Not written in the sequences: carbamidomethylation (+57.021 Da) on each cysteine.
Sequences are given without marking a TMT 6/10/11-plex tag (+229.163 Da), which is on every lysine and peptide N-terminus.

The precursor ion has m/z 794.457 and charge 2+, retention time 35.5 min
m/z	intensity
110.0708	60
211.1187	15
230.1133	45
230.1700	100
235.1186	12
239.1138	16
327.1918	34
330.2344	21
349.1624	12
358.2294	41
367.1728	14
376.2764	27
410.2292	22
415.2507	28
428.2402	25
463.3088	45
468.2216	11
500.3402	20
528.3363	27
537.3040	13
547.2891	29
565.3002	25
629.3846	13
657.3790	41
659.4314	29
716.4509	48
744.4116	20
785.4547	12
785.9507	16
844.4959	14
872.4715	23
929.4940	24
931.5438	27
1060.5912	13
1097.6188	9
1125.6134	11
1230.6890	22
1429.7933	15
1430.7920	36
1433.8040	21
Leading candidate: QGLESQGPVSK - confident, 99%
Modified residues: only the fixed ones
Calculated mass: 1586.9034 Da
Share of listed intensity explained: 60%
Backbone bonds with an ion: 9 of 10
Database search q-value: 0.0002
Source protein: Transmembrane protein 161B (Tmem161b, Q8C2L6)
Neutral mass: 1586.899 Da
Ions assigned:
| m/z | ion |
|---|---|
| 230.1700 | whole tag |
| 330.2344 | a1+ |
| 358.2294 | b1+ |
| 376.2764 | y1+ |
| 415.2507 | b2+ |
| 463.3088 | y2+ |
| 500.3402 | a3+ |
| 528.3363 | b3+ |
| 629.3846 | a4+ |
| 657.3790 | b4+ |
| 659.4314 | y4+ |
| 716.4509 | y5+ |
| 744.4116 | b5+ |
| 785.4547 | precursor-H2O++ |
| 785.9507 | precursor-NH3++ |
| 872.4715 | b6+ |
| 929.4940 | b7+ |
| 931.5438 | y7+ |
| 1060.5912 | y8+ |
| 1097.6188 | a9+ |
| 1125.6134 | b9+ |
| 1230.6890 | y10+ |

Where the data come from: Species in the dataset: Homo sapiens and Mus musculus. Sample conditions: method: TMT isobaric labelling, high pH reversed-phase fractionation, nanoLC-MS/MS DDA; fraction: fraction 10. The proteins underwent trypsin digestion. How were the ions fragmented? By HCD.